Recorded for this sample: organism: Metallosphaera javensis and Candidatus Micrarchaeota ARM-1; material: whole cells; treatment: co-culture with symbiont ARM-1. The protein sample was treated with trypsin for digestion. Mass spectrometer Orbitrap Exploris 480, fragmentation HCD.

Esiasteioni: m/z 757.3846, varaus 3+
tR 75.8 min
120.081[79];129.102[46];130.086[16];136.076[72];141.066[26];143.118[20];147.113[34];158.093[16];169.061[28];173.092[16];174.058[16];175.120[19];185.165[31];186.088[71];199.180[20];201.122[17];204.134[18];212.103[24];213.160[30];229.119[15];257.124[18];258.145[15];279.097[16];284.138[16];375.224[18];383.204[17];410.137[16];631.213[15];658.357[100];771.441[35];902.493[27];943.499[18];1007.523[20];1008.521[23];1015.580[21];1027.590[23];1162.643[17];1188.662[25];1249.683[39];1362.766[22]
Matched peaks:
F immonium: 120.081
y1-H2O+: 129.102
y1-NH3+: 130.086
Y immonium: 136.076
y1+: 147.113
a2+: 158.093
b2-NH3+: 169.061
b2+: 186.088
internal-LS: 201.122
y2+: 204.134
b3+: 257.124
y3-NH3+: 258.145
internal-DY: 279.097
internal-DYM: 410.137
y9+: 902.493
y18++: 1007.523
y10+: 1015.580
y11+: 1162.643
y12+: 1249.683
y13+: 1362.766
Leading candidate: ANAEDYMLLSFLADKLEAAGK
Confidence: very likely
Also possible: none found
Mods: none
Formula: C101H160N24O33S
Calculated mass: 2269.1300 Da
Matched intensity: 55%
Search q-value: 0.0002
Measured neutral mass: 2269.132 Da
Stretches of unproven order: A1-N2, E4-L8, A13-A19